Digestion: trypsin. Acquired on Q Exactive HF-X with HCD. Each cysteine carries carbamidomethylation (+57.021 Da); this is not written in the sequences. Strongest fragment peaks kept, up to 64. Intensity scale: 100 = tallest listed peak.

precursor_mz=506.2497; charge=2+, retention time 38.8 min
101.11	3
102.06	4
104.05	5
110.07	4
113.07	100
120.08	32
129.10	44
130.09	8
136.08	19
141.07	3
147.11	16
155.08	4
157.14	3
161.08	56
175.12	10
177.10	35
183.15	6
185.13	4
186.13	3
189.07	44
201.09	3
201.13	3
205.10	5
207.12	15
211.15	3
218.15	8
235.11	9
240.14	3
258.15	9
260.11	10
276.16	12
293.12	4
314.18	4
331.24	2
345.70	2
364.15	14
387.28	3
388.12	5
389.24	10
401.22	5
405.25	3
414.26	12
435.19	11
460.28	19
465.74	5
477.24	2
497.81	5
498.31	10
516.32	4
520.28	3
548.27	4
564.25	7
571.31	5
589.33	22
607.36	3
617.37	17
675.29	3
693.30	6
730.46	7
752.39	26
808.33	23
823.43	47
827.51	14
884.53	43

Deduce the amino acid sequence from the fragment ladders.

The precursor ion at m/z 506.2497 carries charge 2+, so its neutral mass is 1010.485 Da.

Take water plus a proton (19.018) as the start and read the y series from the C-terminus:
y1 147.11: +128.09 = K
y2 276.16: +129.05 = E
y3 389.24: +113.08 = L/I
y4 460.28: +71.04 = A
y5 589.33: +129.05 = E
y6 752.39: +163.06 = Y
y7 823.43: +71.04 = A
Intact peptide (MH+) less the final y ion: 188.06 = possibly G + M, or S + T

Here is the b series, read from the N-terminus and starting from a proton (1.007):
b2 189.07: +188.06 = possibly G + M, or S + T
b3 260.11: +71.04 = A

Combined: [188.06]AYEALEK. These steps give only the mass of each gap. Leu and Ile weigh the same, so both are written L.

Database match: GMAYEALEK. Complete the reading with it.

188.06 Da is GM, whose residues add up to 188.062.
Total: 1010.474 Da calculated, 1010.485 Da from the precursor.

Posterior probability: 99%
Annotation:
Imm-K: 101.11
Imm-E: 102.06
Imm-M: 104.05
y1-H2O: 129.10
y1-NH3: 130.09
Imm-Y: 136.08
y1: 147.11
a2: 161.08
b2: 189.07
y2-H2O: 258.15
b3: 260.11
y2: 276.16
int. EAL: 314.18
int. AYE: 364.15
y3: 389.24
int. AYEA: 435.19
y4: 460.28
int. YEAL: 477.24
y5-H2O: 571.31
y5: 589.33
y6: 752.39
y7: 823.43
Likely also present: KGPLTEVLR, 2+, precursor 506.82. Ions: y1 175.12, b2 186.13, y3 387.28, y4 516.32, y5 617.37, y6 730.46, y7 827.51, y8 884.53